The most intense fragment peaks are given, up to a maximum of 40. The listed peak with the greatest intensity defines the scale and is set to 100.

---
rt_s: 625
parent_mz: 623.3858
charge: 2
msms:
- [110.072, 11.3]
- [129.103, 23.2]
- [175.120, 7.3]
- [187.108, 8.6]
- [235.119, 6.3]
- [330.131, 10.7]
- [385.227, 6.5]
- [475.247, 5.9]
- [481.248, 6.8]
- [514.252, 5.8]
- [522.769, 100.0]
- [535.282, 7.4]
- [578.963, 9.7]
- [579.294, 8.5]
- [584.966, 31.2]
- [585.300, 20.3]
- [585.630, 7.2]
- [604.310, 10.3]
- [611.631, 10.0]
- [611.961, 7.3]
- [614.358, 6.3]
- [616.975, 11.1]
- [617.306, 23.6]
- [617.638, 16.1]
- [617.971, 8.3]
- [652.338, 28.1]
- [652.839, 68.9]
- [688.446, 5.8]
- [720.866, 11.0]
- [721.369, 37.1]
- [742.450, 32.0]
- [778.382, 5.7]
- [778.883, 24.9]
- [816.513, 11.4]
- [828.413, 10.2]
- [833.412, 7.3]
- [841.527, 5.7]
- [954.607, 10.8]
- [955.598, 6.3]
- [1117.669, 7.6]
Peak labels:
129.10 → y1-H2O
742.45 → y7
841.53 → y8
954.61 → y9
1117.67 → y10
Candidate: KYLVPLAKGEK, probable, 90%
Mods: none
Molecular formula: C59H100N14O15
Error: +6.2 ppm
Cleavages seen: 4 of 10
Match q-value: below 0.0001
Species: Acididesulfobacillus acetoxydans
Order taken from the database: P5-K11

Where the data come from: The sample is from Acididesulfobacillus acetoxydans. The sample: strain: DSM 29876; material: cells; medium: anoxic basal medium with glycerol and yeast extract; time: mid-exponential phase; treatment: sulfate as electron acceptor (20 mM sulfate). Cleaved with trypsin. Spectra from Orbitrap Exploris 480, fragmentation method HCD.